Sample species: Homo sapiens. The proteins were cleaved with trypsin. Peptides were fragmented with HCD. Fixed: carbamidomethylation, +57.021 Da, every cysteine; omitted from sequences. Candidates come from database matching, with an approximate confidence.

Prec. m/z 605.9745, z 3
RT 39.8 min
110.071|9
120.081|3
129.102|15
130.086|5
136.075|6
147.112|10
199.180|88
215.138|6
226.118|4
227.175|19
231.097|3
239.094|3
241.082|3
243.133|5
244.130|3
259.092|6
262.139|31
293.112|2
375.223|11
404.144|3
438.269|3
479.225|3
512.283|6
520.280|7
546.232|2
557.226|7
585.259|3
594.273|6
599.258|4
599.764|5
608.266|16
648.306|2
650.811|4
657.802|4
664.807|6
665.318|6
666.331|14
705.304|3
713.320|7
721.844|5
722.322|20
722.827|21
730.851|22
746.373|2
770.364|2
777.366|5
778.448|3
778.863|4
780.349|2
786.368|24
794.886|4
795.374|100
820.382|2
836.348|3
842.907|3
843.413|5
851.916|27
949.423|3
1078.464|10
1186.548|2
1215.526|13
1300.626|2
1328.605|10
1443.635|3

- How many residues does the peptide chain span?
  14 amino acid residues.

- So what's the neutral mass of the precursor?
  1814.902 Da [(m/z − 1.00728) × 3].

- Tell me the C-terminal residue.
  Lysine, written K.

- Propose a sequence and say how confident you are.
  LIEQ(deam)YELREEHIDK, probability 0.99

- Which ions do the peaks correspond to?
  {"110.071": "imm(H)", "129.102": "y(1)-H2O", "130.086": "y(1)-NH3", "136.075": "imm(Y)", "147.112": "y(1)", "199.180": "a(2)", "215.138": "int. IE-CO", "227.175": "b(2)", "231.097": "int. EQ(deam)-CO", "241.082": "int. EQ(deam)-H2O", "243.133": "int. IE", "244.130": "y(2)-H2O", "259.092": "int. EQ(deam)", "262.139": "y(2)", "293.112": "int. Q(deam)Y", "375.223": "y(3)", "512.283": "y(4)", "520.280": "y(8)++", "666.331": "y(10)++", "721.844": "y(11)-H2O++", "730.851": "y(11)++", "770.364": "y(6)", "777.366": "b(6)", "786.368": "y(12)-H2O++", "795.374": "y(12)++", "842.907": "y(13)-H2O++", "843.413": "y(13)-H2O++ iso1", "851.916": "y(13)++"}